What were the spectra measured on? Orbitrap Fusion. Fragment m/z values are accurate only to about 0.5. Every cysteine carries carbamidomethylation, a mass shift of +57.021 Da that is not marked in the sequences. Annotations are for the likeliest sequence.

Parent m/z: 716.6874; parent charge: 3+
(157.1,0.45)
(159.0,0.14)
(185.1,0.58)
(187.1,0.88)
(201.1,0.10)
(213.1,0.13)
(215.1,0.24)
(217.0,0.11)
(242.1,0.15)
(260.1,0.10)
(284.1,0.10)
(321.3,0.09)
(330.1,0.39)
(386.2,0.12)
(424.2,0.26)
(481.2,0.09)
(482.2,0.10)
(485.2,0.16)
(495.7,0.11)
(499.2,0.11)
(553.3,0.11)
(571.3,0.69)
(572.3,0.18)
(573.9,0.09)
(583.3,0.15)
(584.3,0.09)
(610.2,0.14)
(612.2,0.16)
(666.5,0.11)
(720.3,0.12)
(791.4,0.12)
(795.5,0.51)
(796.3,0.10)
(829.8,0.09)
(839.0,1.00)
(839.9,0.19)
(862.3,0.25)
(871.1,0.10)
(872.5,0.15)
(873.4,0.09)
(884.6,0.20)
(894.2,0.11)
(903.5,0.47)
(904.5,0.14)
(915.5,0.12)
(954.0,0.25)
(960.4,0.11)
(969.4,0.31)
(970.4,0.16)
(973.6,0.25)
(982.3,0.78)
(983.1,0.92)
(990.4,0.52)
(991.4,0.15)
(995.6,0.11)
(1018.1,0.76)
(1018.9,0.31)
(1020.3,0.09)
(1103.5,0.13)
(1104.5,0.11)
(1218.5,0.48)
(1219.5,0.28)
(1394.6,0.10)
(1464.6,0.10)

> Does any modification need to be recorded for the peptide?
Yes, the peptide bears a heavy SILAC label on R9 and a heavy SILAC label on R20.

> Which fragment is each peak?
a2	157.1
y1 or b2	185.1
b3	242.1
y4	424.2
y9^2	485.2
y5-H2O	553.3
y5	571.3
y5+i	572.3
y14^2	795.5
y15-H2O^2	829.8
y15^2	839.0
y8	872.5
y8+i	873.4
y16^2	903.5
y17^2	954.0
y9	969.4
y9+i	970.4
b19-H2O^2 or y18-H2O^2	973.6
y18^2 or b19^2	982.3
y19^2	1018.1

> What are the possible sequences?
1. LAGTESPVR(+10)EEPGEDFPAAR(+10) - 99%

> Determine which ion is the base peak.
What appears at m/z 839.0 is y15^2, namely the last 15 residues (SPVREEPGEDFPAAR), charge 2+.

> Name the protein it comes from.
Transferrin receptor protein 1 (TFRC, P02786), residues 101 to 120.

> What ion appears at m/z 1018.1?
Ion: y19^2. m/z: 1018.1. Corresponds to the last 19 residues (AGTESPVREEPGEDFPAAR), charge 2+.

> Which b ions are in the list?
b3.